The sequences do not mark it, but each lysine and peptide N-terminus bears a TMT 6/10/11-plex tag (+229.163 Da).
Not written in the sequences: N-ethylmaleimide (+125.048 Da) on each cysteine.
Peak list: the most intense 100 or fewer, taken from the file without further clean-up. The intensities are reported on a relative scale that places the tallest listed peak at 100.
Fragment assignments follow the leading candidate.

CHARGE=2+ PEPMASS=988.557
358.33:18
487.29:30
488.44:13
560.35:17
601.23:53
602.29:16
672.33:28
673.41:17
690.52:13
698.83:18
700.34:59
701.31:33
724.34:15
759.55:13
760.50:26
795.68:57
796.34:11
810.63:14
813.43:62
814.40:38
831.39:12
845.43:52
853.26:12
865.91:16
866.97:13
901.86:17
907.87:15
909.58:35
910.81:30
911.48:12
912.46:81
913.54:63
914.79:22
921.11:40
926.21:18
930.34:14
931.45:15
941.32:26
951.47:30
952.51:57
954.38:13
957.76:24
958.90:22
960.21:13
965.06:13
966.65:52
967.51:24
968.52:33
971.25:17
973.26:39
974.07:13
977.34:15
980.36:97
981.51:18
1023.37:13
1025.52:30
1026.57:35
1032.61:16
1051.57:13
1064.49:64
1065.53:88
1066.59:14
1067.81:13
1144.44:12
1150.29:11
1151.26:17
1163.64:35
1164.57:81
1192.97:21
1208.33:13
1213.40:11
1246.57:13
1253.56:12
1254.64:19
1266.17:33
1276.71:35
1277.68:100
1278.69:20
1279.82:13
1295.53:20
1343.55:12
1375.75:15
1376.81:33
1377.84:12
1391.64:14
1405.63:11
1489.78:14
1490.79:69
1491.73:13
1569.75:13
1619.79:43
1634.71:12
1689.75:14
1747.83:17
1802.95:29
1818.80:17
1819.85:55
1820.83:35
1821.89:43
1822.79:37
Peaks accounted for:
358.33	b1
487.29	b2
488.44	b2 isotope
601.23	b3
602.29	b3 isotope
672.33	a4
700.34	b4
701.31	b4 isotope
796.34	b5-NH3
813.43	b5
814.40	b5 isotope
912.46	b6
951.47	y7
1025.52	b7
1064.49	y8
1163.64	y9
1253.56	b8
1276.71	y10
1375.75	y11
1489.78	y12
Proposed sequence: QENVLVICHQAVLR (prob. 99%)
Elemental formula: C84[13C]4H147N24[15N]O24S; Monoisotopic mass: 1975.0876 Da; Explained intensity: 24%; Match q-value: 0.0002; Protein: 6-phosphofructo-2-kinase/fructose-2, 6-biphosphatase 3 splice variant 2 (Pfkfb3, A7UAK5); Protein positions: 380-393; Precursor neutral mass: 1975.099 Da

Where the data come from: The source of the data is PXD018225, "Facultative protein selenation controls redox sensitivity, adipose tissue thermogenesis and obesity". Species of origin: Mus musculus. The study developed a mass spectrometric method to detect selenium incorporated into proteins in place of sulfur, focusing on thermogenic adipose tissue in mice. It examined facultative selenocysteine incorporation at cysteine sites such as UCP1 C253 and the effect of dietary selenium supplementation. Cleaved with trypsin. Instrument: LTQ Orbitrap Velos; fragmentation: CID. Fragments were measured at unit resolution, so match them within 0.5 m/z.